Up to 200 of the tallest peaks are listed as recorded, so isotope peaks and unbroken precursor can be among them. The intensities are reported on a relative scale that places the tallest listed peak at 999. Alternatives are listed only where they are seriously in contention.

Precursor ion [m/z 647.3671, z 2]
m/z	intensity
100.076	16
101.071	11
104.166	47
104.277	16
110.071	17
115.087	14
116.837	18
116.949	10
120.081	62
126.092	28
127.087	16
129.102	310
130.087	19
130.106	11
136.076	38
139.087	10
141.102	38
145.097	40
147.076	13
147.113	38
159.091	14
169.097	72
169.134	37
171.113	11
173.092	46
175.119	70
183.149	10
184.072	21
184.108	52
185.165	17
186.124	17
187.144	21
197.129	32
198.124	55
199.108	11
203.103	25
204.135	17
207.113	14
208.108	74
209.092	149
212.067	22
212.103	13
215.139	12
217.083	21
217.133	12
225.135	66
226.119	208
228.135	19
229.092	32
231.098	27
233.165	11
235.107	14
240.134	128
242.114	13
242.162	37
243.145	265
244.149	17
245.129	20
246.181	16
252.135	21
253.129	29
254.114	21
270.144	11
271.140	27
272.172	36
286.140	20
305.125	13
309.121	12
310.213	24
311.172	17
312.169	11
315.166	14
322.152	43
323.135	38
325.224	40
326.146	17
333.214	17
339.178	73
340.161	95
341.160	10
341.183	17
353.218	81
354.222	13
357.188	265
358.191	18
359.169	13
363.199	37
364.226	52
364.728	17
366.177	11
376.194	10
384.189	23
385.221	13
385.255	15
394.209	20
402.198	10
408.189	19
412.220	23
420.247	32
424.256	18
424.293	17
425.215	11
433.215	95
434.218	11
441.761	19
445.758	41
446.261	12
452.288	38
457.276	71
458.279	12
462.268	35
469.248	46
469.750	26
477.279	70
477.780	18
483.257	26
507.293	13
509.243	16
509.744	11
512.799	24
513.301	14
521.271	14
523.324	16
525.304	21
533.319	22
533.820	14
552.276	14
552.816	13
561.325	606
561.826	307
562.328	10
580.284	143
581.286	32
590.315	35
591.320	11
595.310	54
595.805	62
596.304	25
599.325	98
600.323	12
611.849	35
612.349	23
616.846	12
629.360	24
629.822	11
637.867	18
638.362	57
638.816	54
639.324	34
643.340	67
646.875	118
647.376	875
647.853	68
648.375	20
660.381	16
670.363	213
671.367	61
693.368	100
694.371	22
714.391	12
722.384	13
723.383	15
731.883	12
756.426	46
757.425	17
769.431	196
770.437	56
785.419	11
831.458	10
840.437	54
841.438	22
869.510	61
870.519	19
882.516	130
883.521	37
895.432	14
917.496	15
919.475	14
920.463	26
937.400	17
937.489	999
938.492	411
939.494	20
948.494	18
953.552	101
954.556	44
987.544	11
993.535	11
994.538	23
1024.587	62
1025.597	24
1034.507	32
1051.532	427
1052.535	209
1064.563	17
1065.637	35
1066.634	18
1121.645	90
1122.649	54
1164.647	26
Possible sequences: {"ATPAALVAHVTSR": "99%"}
PTMs: none
Elemental formula: C56H96N18O17
Monoisotopic mass: 1292.7201 Da
Mass error: -0.3 ppm
Matched intensity: 27%
Backbone bonds with an ion: 11 of 12
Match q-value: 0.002
Observed mass: 1292.720 Da
Fragment ions: 110.07: immonium H, 145.10: a2, 173.09: b2, 175.12: y1, 240.13: PAA internal, 252.14: b3-H2O, 270.14: b3, 341.18: b4, 353.22: PAAL internal, 354.22: PAAL internal+i, 363.20: y3, 385.22: y7²⁺, 394.21: b5-H2O, 412.22: b5, 425.22: HVTS internal, 441.76: y8²⁺, 452.29: PAALV internal, 462.27: y4, 477.28: y9²⁺, 477.78: y9²⁺+i, 507.29: b6-H2O, 512.80: y10²⁺, 513.30: y10²⁺+i, 523.32: PAALVA internal, 525.30: b6, 552.82: y11-NH3²⁺, 561.33: y11²⁺, 561.83: y11²⁺+i, 562.33: y11²⁺+2i, 599.33: y5, 600.32: y5+i, 611.85: y12²⁺, 612.35: y12²⁺+i, 638.36: parent-H2O²⁺, 670.36: y6, 671.37: y6+i, 769.43: y7, 770.44: y7+i, 882.52: y8, 883.52: y8+i, 953.55: y9, 954.56: y9+i, 1024.59: y10, 1025.60: y10+i, 1121.65: y11, 1122.65: y11+i

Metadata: Digested with trypsin. Measured on Orbitrap Exploris 480 (HCD).